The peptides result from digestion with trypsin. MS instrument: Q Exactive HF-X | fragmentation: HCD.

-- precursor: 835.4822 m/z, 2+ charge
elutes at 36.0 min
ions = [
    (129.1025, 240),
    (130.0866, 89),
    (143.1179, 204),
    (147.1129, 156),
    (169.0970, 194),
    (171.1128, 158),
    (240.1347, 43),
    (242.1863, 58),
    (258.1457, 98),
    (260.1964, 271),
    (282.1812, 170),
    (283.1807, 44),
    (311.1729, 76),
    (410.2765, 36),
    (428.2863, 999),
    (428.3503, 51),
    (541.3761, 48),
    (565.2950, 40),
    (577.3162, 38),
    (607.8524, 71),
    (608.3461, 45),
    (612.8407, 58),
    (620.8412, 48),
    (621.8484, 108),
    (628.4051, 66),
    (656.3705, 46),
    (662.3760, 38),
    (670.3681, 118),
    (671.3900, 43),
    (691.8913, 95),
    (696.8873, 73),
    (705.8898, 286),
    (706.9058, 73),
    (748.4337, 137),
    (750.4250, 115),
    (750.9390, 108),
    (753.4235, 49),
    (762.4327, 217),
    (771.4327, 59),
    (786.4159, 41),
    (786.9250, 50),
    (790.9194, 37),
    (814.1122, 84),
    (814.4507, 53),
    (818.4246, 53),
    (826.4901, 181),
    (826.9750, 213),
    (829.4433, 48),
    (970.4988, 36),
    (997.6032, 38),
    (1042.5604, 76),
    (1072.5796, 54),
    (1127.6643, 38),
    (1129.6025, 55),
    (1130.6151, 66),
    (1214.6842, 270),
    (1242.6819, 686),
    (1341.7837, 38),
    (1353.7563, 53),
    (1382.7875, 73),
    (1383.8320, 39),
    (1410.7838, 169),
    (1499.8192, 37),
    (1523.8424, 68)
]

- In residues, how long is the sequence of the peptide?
  Number of residues: 17.

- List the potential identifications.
  AVSASKERGGVSLPALK
Match confidence: confident

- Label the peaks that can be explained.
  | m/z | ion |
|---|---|
| 147.11 | y1 |
| 260.20 | y2 |
| 428.29 | y4 |
| 541.38 | y5 |
| 628.41 | y6 |
| 997.60 | y10 |
| 1341.78 | y13 |
| 671.39 | y13^2+ |
| 706.91 | y14^2+ |
| 750.43 | y15^2+ |
| 171.11 | b2 |
| 258.15 | b3 |
| 829.44 | b8 |
| 1042.56 | b11 |
| 1129.60 | b12 |
| 565.30 | b12^2+ |
| 1242.68 | b13 |
| 621.85 | b13^2+ |
| 670.37 | b14^2+ |
| 1410.78 | b15 |
| 705.89 | b15^2+ |
| 1523.84 | b16 |
| 762.43 | b16^2+ |
| 129.10 | y1-18 |
| 130.09 | y1-17 |
| 242.19 | y2-18 |
| 410.28 | y4-18 |
| 240.13 | b3-18 |
| 311.17 | b4-18 |
| 612.84 | b13-18^2+ |
| 696.89 | b15-18^2+ |
| 753.42 | b16-18^2+ |
| 143.12 | a2 |
| 1214.68 | a13 |
| 826.49 | precursor-18^2+ |
| 826.98 | precursor-17^2+ |
| 169.10 | internal-PA |
| 282.18 | internal-LPA |
| 1130.62 | b12 iso1 |

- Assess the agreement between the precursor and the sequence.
  Calc. m/z 835.4834, error -1.4 ppm.

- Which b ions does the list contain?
  b2, b3, b8, b11, b12, b13, b14, b15 and b16.

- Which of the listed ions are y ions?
  y1, y2, y4, y5, y6, y10, y13, y14 and y15.